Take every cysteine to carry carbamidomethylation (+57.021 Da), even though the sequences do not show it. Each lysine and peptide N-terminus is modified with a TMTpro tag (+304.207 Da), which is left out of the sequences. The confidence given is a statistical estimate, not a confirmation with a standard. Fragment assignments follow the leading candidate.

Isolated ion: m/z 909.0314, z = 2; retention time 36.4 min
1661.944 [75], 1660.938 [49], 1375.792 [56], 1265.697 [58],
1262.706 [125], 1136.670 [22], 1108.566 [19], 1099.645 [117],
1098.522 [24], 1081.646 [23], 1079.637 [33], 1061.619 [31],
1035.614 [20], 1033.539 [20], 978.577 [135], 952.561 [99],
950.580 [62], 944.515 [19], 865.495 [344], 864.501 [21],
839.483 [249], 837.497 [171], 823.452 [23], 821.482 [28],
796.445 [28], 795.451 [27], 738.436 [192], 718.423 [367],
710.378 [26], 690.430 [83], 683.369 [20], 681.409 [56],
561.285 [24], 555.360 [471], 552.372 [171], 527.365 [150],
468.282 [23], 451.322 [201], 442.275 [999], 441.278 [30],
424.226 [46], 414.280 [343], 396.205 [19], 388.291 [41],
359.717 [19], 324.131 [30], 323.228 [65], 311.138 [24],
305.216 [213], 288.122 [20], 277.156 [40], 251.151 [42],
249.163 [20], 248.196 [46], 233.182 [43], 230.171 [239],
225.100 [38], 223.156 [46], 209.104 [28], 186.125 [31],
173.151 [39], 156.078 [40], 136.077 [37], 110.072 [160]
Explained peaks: {"imm(H)": 110.072, "imm(Y)": 136.077, "int IY-CO": 249.163, "int IY": 277.156, "int TGE": 288.122, "cleaved tag": 305.216, "int YF": 311.138, "a1": 414.280, "int IYF": 424.226, "b1": 442.275, "y1": 451.322, "a2": 527.365, "y2": 552.372, "b2": 555.360, "y3": 681.409, "a3": 690.430, "b3": 718.423, "y4": 738.436, "y5-H2O": 821.482, "a4": 837.497, "y5": 839.483, "b4": 865.495, "a5": 950.580, "y6": 952.561, "b5": 978.577, "b6-H2O": 1061.619, "b6": 1079.637, "y7": 1099.645, "y8": 1262.706, "b8": 1265.697, "y9": 1375.792}
Candidate: HIYFITGETK
Match confidence: 0.99
Chemical formula: C73[13C]14H135N15[15N]4O22 | Calculated monoisotopic mass: 1816.0380 Da | Backbone bonds with an ion: 9 of 9 | Observed mass: 1816.048 Da | Order not fixed by the main ion series: none

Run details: Source organism: Mus musculus. Recorded for this sample: material: medial prefrontal cortex. The protein sample was treated with trypsin for digestion. Instrument of acquisition: Orbitrap Fusion Lumos.